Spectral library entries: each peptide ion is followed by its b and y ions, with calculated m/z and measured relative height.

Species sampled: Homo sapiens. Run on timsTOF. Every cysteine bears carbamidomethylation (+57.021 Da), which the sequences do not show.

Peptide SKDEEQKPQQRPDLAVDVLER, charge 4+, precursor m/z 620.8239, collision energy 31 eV
216.134  29 <b2>
304.162  22 <y2>
331.161  43 <b3>
417.246  41 <y3>
460.204  21 <b4>
516.314  63 <y4>
589.246  16 <b5>
631.341  61 <y5>
641.859  25 <y11^2>
677.839  47 <b11^2>
705.889  24 <y12^2>
717.305  16 <b6>
730.409  27 <y6>
769.918  38 <y13^2>
818.444  100 <y14^2>
840.421  30 <b14^2>
845.400  28 <b7>
875.940  37 <b15^2>
882.492  31 <y15^2>
914.531  16 <y8>
946.521  25 <y16^2>
982.987  59 <b17^2>
1029.557  60 <y9>
1032.521  38 <b18^2>
1089.063  27 <b19^2>

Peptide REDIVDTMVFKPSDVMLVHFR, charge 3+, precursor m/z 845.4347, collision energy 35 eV
459.246  43 <y3>
530.261  78 <b9^2>
600.813  74 <y10^2>
603.795  69 <b10^2>
664.861  65 <y11^2>
667.842  59 <b11^2>
671.399  42 <y5>
728.357  43 <b6>
802.439  72 <y6>
829.405  23 <b7>
853.449  59 <y14^2>
901.508  24 <y7>
903.973  100 <y15^2>
960.445  30 <b8>
1038.529  73 <b18^2>
1059.514  33 <b9>
1125.077  51 <y19^2>
1180.593  47 <b20^2>
1200.619  94 <y10>
1206.582  43 <b10>

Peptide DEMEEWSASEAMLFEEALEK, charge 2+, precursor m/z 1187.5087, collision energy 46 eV
276.155  25 <y2>
376.117  28 <b3>
389.239  48 <y3>
460.277  80 <y4>
505.160  100 <b4>
589.319  26 <y5>
634.202  87 <b5>
718.362  86 <y6>
820.282  46 <b6>
865.430  38 <y7>
907.314  62 <b7>
978.351  51 <b8>
978.514  34 <y8>
1065.383  36 <b9>
1109.555  53 <y9>
1180.592  36 <y10>
1194.426  47 <b10>
1265.463  48 <b11>
1309.634  30 <y11>
1396.503  29 <b12>
1396.667  23 <y12>
1467.704  14 <y13>
1554.736  21 <y14>

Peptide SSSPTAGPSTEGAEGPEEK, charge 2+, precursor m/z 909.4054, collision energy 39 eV
502.251  70 <y4>
685.315  100 <b8>
759.352  85 <y7>
1287.570  53 <y13>
1316.560  71 <b15>

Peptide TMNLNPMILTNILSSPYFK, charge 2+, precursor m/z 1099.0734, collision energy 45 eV
347.138  79 <b3>
460.222  46 <b4>
554.297  33 <y4>
574.265  100 <b5>
641.329  32 <y5>
671.318  41 <b6>
728.361  30 <y6>
841.445  24 <y7>
915.443  49 <b8>
954.529  30 <y8>
1028.527  38 <b9>
1068.572  32 <y9>
1169.620  31 <y10>
1282.704  15 <y11>
1356.701  24 <b12>
1469.786  37 <b13>
1526.829  38 <y13>
1623.881  22 <y14>

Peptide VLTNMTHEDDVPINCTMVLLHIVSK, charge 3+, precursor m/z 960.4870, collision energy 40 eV
213.160  96 <b2>
234.145  77 <y2>
446.297  40 <y4>
559.291  30 <b5>
583.356  81 <y5>
628.285  84 <b11^2>
650.859  67 <y11^2>
676.811  82 <b12^2>
696.440  85 <y6>
809.524  55 <y7>
812.949  80 <y14^2>
870.390  100 <b15^2>
908.593  95 <y8>
926.440  41 <b8>
977.510  46 <y17^2>
986.434  20 <b17^2>
1042.032  77 <y18^2>
1140.681  47 <y10>
1226.605  65 <y21^2>
1255.562  30 <b11>
1367.174  34 <b24^2>
1414.755  42 <y12>
1465.699  27 <b13>

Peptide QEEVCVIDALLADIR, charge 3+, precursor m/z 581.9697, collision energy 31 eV
387.151  86 <b3>
403.230  65 <y3>
486.219  82 <b4>
587.351  97 <y5>
646.250  55 <b5>
700.435  100 <y6>
771.472  84 <y7>
886.499  46 <y8>
973.430  38 <b8>
999.583  69 <y9>
1044.467  74 <b9>

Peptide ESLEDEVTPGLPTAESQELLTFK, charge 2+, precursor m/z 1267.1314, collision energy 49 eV
330.166  16 <b3>
703.278  43 <b6>
750.440  22 <y6>
903.394  70 <b8>
1000.447  17 <b9>
1170.552  39 <b11>
1266.658  73 <y11>
1267.605  100 <b12>
1368.653  68 <b13>
1630.869  22 <y15>
1655.765  44 <b16>

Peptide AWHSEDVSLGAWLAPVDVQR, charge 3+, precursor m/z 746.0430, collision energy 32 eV
303.178  40 <y2>
357.201  100 <y6^2>
392.719  23 <y7^2>
402.246  16 <y3>
482.215  15 <b4>
541.749  37 <b10^2>
542.301  25 <y9^2>
577.267  49 <b11^2>
611.257  40 <b5>
616.341  44 <y5>
670.307  62 <b12^2>
706.388  18 <y13^2>
713.394  72 <y6>
726.849  14 <b13^2>
784.431  67 <y7>
825.353  28 <b7>
897.515  80 <y8>
912.385  25 <b8>
1025.469  38 <b9>
1082.490  13 <b10>
1083.595  49 <y9>
1153.527  28 <b11>
1339.607  38 <b12>
1523.728  13 <b14>